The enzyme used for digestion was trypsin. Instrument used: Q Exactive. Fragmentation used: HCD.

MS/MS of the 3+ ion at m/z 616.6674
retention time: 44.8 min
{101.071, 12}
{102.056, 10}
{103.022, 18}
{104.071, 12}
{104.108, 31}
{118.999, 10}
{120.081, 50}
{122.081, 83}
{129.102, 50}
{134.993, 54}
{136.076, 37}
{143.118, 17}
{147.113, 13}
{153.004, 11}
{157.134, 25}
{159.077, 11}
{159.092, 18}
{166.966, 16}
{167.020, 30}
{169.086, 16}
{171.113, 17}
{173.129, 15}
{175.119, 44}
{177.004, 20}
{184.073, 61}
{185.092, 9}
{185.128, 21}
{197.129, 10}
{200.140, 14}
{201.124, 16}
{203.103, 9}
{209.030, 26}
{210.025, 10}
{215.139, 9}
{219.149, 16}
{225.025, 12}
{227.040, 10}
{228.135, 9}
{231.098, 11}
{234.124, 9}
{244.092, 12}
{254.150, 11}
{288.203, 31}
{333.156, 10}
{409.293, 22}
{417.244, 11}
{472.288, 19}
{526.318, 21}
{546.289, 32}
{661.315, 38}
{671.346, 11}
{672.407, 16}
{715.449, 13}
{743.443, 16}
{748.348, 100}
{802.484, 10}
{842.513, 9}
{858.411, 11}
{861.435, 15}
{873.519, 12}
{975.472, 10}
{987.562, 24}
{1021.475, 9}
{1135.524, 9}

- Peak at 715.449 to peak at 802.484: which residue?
  Between the peaks lies a gap of 87.035, matching serine (S), for which the residue mass is 87.032.

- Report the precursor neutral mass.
  1846.980 Da [(m/z − 1.00728) × 3].

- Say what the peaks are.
  102.056 E immonium, 120.081 F immonium, 175.119 y1, 228.135 internal-GGL, 288.203 y2, 417.244 y3, 546.289 y4, 661.315 y5, 715.449 b7, 748.348 y6, 802.484 b8, 861.435 y7, 873.519 b9, 975.472 y8, 987.562 b10

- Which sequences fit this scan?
  KLFVGGLSANISDEELR [0.99]

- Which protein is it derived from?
  RRM domain-containing protein (BOX15_Mlig032518g1, A0A267DLK1), residues 16 to 32; the same sequence is also encoded elsewhere (other genes: 2).